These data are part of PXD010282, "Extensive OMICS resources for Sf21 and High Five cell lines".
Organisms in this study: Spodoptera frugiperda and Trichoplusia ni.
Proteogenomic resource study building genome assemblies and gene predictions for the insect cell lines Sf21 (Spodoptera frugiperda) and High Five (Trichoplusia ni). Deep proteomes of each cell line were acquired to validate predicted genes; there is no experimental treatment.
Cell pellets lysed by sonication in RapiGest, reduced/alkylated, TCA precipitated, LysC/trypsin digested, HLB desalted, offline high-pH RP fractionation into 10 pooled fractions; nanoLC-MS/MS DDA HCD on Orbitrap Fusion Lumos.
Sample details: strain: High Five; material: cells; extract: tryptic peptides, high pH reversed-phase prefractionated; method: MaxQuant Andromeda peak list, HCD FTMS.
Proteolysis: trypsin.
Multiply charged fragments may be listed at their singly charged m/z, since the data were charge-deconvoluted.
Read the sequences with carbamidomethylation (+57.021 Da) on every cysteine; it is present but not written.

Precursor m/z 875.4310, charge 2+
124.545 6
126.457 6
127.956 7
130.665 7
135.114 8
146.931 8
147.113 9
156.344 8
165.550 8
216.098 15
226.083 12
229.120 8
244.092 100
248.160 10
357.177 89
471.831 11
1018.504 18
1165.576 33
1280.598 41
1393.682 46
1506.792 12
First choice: NELIDFGLDEENLTK - almost certain
Mods: none; Formula: C76H120N18O29; Calculated monoisotopic mass: 1748.8469 Da; Mass error: +0.3 ppm; Share of listed intensity explained: 82%; Cleavages seen: 7 of 14; Protein: Uncharacterized protein LOC113497381 isoform X1 (LOC113497381, A0A7E5VWK4); Residues: 20-34; Precursor neutral mass: 1748.847 Da
Interpreted peaks:
y1 147.113
a2 216.098
b2-H2O 226.083
int(ID) 229.120
b2 244.092
y2 248.160
b3 357.177
y9 1018.504
y10 1165.576
y11 1280.598
y12 1393.682